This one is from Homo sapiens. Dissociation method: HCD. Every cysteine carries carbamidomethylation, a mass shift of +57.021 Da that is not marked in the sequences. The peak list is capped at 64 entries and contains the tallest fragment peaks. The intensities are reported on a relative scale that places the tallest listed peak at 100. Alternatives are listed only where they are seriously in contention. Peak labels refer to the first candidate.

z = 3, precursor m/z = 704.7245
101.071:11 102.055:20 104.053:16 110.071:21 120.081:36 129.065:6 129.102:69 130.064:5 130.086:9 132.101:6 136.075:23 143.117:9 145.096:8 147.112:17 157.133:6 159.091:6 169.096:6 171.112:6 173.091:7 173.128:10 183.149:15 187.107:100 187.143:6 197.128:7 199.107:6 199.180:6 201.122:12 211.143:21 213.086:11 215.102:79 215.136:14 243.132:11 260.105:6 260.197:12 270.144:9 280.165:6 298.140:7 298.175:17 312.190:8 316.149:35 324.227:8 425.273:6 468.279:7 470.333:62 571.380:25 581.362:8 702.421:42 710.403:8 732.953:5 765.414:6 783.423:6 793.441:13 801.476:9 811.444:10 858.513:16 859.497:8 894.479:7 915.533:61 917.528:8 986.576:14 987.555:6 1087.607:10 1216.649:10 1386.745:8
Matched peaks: 147.112 is y1, 260.197 is y2, 187.143 is y3++, 470.333 is y4, 571.380 is y5, 702.421 is y6, 801.476 is y7, 858.513 is y8, 915.533 is y9, 986.576 is y10, 1087.607 is y11, 1216.649 is y12, 1386.745 is y14, 215.102 is b2, 316.149 is b3, 783.423 is b8, 129.102 is y1-H2O, 130.086 is y1-NH3, 298.140 is b3-H2O, 765.414 is b8-H2O, 187.107 is a2, 101.071 is internal AG-CO, 129.065 is internal AG, 143.117 is internal LG-CO, 145.096 is internal TA-CO, 171.112 is internal LG, 173.091 is internal TA, 173.128 is internal VT-CO, 183.149 is internal PL-CO, 199.107 is internal TP, 201.122 is internal VT, 211.143 is internal PL, 243.132 is internal IE, 280.165 is internal VTP-H2O, 298.175 is internal VTP, 312.190 is internal TPL, 324.227 is internal PLI, 425.273 is internal TPLI, 468.279 is internal PLSLG, 581.362 is internal PLSLGI, 102.055 is imm(E), 104.053 is imm(M)
Match: DVTPLSLGIETAGGVMTPLIK (99%)
Chemical formula: C94H162N22O30S | Error: -1.5 ppm | Backbone bonds with an ion: 16 of 20 | From protein: Heat shock-related 70 kDa protein 2 (HSPA2, P54652) | Organism: Homo sapiens | Order taken from the database: D1-V2, P4-L7